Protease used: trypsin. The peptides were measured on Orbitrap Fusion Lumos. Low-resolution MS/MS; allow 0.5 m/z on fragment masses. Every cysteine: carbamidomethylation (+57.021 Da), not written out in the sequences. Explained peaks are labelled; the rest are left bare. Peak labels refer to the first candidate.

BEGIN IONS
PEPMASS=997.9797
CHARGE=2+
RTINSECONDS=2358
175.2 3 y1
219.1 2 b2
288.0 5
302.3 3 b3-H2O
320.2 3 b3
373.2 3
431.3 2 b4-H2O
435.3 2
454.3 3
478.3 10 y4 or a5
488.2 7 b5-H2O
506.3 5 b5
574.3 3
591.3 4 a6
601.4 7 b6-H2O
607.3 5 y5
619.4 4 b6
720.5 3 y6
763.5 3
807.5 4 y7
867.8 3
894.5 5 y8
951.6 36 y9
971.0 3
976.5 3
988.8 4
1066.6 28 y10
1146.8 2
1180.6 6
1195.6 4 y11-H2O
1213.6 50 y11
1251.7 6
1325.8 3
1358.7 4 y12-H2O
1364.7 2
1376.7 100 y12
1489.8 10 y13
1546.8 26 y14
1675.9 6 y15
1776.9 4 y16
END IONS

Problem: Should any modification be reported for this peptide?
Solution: No modification to report.

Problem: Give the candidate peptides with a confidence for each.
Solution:
  AFTEGIYFDGSSIEGFVR [99%]

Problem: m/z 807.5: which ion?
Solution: m/z 807.5 is identified as y7, representing the last 7 residues (SIEGFVR), charge 1+.

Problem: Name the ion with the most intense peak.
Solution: The ion y12 accounts for m/z 1376.7: the last 12 residues (YFDGSSIEGFVR), charge 1+.